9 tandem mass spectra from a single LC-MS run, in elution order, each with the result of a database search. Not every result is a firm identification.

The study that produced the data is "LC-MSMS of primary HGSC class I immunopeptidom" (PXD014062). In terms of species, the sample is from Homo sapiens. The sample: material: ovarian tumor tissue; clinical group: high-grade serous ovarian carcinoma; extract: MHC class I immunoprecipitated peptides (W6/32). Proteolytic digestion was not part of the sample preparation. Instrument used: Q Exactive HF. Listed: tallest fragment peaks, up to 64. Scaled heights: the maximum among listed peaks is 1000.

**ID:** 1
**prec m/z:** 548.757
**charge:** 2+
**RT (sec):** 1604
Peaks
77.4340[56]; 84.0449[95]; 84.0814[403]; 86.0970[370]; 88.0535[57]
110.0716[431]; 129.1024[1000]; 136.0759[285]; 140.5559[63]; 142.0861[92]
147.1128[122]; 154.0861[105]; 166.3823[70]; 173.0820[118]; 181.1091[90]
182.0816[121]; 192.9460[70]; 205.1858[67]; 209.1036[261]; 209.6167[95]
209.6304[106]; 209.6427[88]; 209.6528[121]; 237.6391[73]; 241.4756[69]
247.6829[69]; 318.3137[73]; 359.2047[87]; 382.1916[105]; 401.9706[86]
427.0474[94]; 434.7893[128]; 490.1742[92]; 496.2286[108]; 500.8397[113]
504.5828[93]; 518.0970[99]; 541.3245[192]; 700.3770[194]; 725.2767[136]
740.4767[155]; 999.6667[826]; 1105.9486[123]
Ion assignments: none made
Leading candidate: not identified
Measured neutral mass: 1095.499 Da

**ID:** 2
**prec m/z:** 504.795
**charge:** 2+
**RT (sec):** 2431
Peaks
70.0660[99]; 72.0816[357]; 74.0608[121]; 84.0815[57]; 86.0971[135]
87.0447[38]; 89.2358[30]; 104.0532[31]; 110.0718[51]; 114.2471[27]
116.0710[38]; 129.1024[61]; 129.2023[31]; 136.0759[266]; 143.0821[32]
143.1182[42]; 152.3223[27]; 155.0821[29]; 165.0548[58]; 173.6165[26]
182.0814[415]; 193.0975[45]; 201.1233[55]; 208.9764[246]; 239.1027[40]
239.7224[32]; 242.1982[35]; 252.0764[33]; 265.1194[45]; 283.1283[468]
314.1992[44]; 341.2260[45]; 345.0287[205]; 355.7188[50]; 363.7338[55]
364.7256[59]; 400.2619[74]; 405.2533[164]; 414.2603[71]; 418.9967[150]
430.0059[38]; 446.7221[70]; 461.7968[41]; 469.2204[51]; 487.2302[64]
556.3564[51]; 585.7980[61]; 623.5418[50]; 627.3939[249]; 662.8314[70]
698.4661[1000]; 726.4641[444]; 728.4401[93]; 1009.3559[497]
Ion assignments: 698.47 = a7 | 283.13 = y2 | 726.46 = b7 | 182.08 = y1 | 72.08 = V immonium | 136.08 = Y immonium | 627.39 = b6 | 405.25 = b8-H2O(2+) | 86.10 = L/I immonium | 74.06 = T immonium | 414.26 = b8(2+) | 84.08 = K-NH3 immonium | 363.73 = b7(2+) | 201.12 = internal-VT | 556.36 = b5 | 265.12 = y2-H2O | 314.20 = b6(2+) | 143.08 = internal-AA
Leading candidate: SRKLAAVTY
Confidence: 0.75
Measured neutral mass: 1007.575 Da

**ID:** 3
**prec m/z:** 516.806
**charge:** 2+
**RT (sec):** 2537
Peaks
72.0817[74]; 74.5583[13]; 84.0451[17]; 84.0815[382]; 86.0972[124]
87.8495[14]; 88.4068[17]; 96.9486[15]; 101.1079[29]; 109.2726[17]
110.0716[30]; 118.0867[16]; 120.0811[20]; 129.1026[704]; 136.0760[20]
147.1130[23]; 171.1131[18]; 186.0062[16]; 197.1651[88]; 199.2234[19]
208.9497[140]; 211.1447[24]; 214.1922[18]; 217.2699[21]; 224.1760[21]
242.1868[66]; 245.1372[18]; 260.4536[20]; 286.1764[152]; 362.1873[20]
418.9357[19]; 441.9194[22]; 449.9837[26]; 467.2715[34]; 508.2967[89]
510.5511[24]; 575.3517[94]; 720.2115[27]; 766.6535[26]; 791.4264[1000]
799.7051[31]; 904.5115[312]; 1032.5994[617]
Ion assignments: 791.43 = y7 | 84.08 = K-NH3 immonium | 904.51 = y8 | 86.10 = L/I immonium | 575.35 = y5 | 508.30 = precursor-NH3(2+) | 72.08 = V immonium | 242.19 = b2 | 101.11 = a1 | 224.18 = b2-H2O | 214.19 = a2 | 84.05 = E-H2O immonium | 118.09 = y1
Leading candidate: KISESLRTV
Confidence: 0.90
Intensity explained: 50%
Measured neutral mass: 1031.597 Da

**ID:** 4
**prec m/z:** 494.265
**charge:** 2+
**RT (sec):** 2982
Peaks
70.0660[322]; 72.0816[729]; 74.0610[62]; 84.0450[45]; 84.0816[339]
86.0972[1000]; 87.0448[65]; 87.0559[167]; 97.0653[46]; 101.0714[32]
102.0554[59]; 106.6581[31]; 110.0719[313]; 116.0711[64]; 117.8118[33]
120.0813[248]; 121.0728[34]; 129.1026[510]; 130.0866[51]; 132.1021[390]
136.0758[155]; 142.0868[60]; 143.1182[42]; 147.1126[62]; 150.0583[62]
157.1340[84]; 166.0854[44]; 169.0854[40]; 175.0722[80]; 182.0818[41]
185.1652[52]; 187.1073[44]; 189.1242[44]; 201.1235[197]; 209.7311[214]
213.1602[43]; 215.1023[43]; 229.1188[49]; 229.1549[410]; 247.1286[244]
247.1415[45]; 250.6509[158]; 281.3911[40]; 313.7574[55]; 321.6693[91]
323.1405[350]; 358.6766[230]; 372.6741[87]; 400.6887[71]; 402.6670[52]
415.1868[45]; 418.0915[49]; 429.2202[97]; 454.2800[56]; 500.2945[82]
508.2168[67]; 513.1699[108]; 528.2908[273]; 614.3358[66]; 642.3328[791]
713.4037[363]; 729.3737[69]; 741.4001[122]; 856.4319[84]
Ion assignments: 86.10 = L/I immonium | 642.33 = b6 | 72.08 = V immonium | 132.10 = y1 | 713.40 = a7 | 528.29 = b5 | 247.13 = y2 | 87.06 = N immonium | 741.40 = b7 | 429.22 = b4 | 321.67 = b6(2+) | 856.43 = b8 | 500.29 = a5 | 614.34 = a6 | 229.12 = y2-H2O
Leading candidate: ARSNVNVDL
Confidence: 0.85
Intensity explained: 45%
Measured neutral mass: 986.515 Da

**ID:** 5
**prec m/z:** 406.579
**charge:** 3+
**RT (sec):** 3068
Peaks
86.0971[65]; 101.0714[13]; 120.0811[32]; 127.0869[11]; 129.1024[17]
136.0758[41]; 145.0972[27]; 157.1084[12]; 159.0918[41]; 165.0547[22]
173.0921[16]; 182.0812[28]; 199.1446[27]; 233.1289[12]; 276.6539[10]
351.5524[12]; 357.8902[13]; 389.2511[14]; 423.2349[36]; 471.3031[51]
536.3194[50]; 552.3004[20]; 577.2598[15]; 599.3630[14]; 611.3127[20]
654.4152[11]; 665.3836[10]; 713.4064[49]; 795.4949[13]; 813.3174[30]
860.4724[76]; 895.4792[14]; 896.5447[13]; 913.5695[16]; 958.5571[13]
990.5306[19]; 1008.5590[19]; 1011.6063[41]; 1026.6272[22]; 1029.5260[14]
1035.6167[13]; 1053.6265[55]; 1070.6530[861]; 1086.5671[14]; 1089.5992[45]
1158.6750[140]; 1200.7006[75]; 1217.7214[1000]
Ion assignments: none made
Leading candidate: none found
Measured neutral mass: 1216.715 Da

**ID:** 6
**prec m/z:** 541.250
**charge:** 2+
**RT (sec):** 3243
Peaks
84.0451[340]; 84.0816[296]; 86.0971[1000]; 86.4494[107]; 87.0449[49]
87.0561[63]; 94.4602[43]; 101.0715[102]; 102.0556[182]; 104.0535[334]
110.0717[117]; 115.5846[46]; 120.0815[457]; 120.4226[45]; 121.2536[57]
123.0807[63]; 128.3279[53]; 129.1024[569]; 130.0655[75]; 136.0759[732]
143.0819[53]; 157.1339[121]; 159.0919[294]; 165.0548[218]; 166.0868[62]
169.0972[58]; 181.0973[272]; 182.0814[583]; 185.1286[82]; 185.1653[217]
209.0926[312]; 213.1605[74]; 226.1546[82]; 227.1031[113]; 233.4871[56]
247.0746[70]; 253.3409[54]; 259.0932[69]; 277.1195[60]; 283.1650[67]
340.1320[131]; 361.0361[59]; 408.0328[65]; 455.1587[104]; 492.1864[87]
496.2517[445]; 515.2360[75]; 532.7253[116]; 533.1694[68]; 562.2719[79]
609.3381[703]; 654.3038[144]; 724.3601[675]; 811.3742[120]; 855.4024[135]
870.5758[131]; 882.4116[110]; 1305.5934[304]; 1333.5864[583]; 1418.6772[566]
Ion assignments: 86.10 = L/I immonium | 136.08 = Y immonium | 609.34 = y5 | 724.36 = y6 | 182.08 = y1 | 496.25 = y4 | 84.05 = E-H2O immonium | 104.05 = M immonium | 209.09 = b2-H2O | 102.06 = a1 | 855.40 = y7 | 340.13 = b3-H2O | 811.37 = b7-H2O | 227.10 = b2 | 882.41 = b8-H2O | 455.16 = b4-H2O | 247.07 = internal-MD
Leading candidate: EPMDIRSAY
Confidence: 0.95
Intensity explained: 49%
Measured neutral mass: 1080.485 Da

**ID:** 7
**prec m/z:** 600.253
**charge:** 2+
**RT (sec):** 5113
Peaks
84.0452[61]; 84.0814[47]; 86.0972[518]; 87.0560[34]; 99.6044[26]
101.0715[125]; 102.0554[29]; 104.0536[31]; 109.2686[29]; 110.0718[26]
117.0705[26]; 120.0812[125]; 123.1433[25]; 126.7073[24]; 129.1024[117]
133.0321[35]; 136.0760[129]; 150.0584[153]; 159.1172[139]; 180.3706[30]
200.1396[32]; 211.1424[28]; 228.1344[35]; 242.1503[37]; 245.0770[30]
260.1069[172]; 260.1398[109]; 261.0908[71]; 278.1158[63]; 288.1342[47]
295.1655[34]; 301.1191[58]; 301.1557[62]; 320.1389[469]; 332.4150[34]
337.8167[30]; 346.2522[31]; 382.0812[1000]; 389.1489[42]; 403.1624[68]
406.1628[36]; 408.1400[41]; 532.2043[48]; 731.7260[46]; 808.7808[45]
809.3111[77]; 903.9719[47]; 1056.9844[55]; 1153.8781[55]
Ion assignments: 86.10 = L/I immonium | 260.11 = y2-H2O | 150.06 = y1 | 136.08 = Y immonium | 101.07 = Q immonium | 260.14 = a2 | 809.31 = b6 | 261.09 = y2-NH3 | 403.16 = b3 | 278.12 = y2 | 84.05 = E-H2O immonium | 532.20 = b4 | 288.13 = b2 | 408.14 = internal-DEY | 87.06 = N immonium | 104.05 = M immonium | 102.06 = E immonium
Leading candidate: TWDEYNIQM
Confidence: 0.95
Intensity explained: 38%
Measured neutral mass: 1198.491 Da

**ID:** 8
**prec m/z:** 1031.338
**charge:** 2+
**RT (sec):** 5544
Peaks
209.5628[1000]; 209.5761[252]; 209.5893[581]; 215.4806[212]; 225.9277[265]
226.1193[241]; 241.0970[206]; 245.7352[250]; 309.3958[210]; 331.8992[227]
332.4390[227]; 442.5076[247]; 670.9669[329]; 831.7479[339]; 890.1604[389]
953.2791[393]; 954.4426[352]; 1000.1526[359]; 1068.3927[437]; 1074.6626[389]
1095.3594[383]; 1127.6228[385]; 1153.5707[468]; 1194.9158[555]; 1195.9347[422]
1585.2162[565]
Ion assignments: none made
Leading candidate: unidentified
Measured neutral mass: 2060.661 Da

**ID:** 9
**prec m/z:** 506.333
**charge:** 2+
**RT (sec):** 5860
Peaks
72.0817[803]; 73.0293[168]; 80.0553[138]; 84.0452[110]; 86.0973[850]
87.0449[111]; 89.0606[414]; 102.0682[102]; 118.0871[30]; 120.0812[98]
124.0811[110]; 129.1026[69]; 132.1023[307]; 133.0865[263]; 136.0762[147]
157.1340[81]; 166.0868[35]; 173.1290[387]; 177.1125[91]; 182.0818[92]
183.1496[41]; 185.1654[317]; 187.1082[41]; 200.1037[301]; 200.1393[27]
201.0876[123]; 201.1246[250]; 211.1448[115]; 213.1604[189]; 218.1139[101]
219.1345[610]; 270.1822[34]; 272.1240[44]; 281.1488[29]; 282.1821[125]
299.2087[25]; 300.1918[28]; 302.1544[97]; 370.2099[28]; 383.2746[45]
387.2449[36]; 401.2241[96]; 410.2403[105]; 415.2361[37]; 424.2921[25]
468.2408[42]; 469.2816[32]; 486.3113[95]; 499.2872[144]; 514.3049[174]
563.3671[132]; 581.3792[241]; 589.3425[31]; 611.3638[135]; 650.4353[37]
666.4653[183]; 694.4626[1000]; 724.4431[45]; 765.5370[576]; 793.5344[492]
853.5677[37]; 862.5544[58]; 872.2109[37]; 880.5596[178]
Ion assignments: 694.46 = b6 | 86.10 = L/I immonium | 72.08 = V immonium | 219.13 = y2 | 765.54 = a7 | 793.53 = b7 | 132.10 = y1 | 201.12 = y2-H2O | 581.38 = b5 | 666.47 = a6 | 880.56 = b8 | 563.37 = b5-H2O | 211.14 = internal-IP | 862.55 = b8-H2O | 383.27 = b3 | 187.11 = internal-VS | 183.15 = internal-IP-CO | 300.19 = y3-H2O
Leading candidate: RLIPTLVSI
Confidence: 0.90
Intensity explained: 54%
Measured neutral mass: 1010.651 Da
Further peaks fit a co-eluting peptide: VLMGLPLAQA/2 at m/z 506.80, with 213.16 = b2 | 218.11 = y2 | 401.22 = b4 | 499.29 = y5 | 514.30 = b5 | 611.36 = b6 | 724.44 = b7